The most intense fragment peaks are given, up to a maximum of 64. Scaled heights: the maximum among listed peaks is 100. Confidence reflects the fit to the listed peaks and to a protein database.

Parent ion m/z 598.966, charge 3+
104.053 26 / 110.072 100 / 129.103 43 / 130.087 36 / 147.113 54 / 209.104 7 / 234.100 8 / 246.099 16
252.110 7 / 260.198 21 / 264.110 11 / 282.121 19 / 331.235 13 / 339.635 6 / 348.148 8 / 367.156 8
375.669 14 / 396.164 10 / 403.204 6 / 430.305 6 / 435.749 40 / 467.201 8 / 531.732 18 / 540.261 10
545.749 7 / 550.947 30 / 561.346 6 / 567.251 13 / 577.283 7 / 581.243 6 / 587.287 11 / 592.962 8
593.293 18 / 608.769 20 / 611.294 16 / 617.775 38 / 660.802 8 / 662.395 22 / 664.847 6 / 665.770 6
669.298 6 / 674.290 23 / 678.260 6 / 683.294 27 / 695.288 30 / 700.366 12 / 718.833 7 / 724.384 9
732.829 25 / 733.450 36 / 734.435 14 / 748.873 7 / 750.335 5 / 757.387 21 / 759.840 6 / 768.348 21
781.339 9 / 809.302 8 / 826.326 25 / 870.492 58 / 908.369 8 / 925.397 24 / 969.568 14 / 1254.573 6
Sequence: GSHNANNMVHATMVALK (firm, 99%)
Molecular formula: C74H123N25O23S2; Intensity explained: 81%; Bonds covered: 15 of 16; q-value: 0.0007; From protein: Small ribosomal subunit protein uS5 (rpsE, A0A1M6G9G6); Residues: 129-145; Residues whose order the peaks leave open: G1-S2
Peak assignments: {"y1": 147.113, "y2": 260.198, "y3": 331.235, "y4": 430.305, "y5": 561.346, "y6": 662.395, "y8": 870.492, "y8++": 435.749, "y12++": 664.847, "y13++": 700.366, "y14++": 757.387, "y15+++": 550.947, "b3": 282.121, "b4": 396.164, "b5": 467.201, "b6": 581.243, "b7": 695.288, "b7++": 348.148, "b8": 826.326, "b9": 925.397, "b10++": 531.732, "b11++": 567.251, "b12++": 617.775, "b13++": 683.294, "b14++": 732.829, "b15++": 768.348, "y1-H2O": 129.103, "y1-NH3": 130.087, "y14-NH3++": 748.873, "b3-H2O": 264.110, "b7-NH3": 678.260, "b7-NH3++": 339.635, "b8-NH3": 809.302, "b9-NH3": 908.369, "b12-H2O++": 608.769, "b13-H2O++": 674.290, "b15-NH3++": 759.840, "p-H2O+++": 592.962, "p-NH3+++": 593.293, "internal-HA": 209.104, "internal-HN": 252.110, "internal-ATMV": 403.204, "M immonium": 104.053, "H immonium": 110.072}

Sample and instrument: Source species: Desulfofundulus sp. TPOSR. Recorded for this sample: strain: TPOSR (DSM 110707); genome: GCF_011393055.1; material: cells; treatment: lactate (20 mM) as electron donor; time: mid-exponential phase. Proteins were subjected to digestion with trypsin. Which instrument and fragmentation? Orbitrap Exploris 480 and HCD.